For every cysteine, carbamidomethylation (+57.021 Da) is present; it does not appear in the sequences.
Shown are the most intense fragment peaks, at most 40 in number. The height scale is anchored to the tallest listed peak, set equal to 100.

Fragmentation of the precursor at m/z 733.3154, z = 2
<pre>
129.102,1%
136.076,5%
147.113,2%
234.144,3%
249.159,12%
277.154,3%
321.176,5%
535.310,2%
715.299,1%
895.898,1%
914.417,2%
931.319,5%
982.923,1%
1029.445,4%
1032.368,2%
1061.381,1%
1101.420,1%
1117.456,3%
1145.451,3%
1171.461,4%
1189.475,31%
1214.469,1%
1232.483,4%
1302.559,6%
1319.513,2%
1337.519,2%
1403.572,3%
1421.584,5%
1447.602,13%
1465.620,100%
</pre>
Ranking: {"YICDNQDTISSK + a sodium ion in place of a proton (+21.982 Da) (site open)": "90%"}
Organism: Bos taurus | Precursor neutral mass: 1464.616 Da
Annotated peaks: 129.10 -> y1-H2O, 136.08 -> imm. Y, 147.11 -> y1, 234.14 -> y2, 249.16 -> a2, 277.15 -> b2, 321.18 -> y3, 535.31 -> y5, 931.32 -> b7, 1029.45 -> y9, 1032.37 -> b8, 1117.46 -> a9, 1145.45 -> b9, 1171.46 -> y10-H2O, 1189.48 -> y10, 1214.47 -> b10-H2O, 1232.48 -> b10, 1302.56 -> y11, 1319.51 -> b11, 1465.62 -> precursor

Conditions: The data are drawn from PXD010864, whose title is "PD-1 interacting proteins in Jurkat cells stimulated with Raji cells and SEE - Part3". Species: Homo sapiens. Experimental condition: strain: Jurkat T cells with Raji B cells; material: cell lysate; extract: Strep-Tactin affinity purification of PD-1 complexes. The protease used was trypsin. The peptides were measured on Orbitrap Fusion Lumos. Fragments with a clear isotope pattern were recalculated as singly charged ions.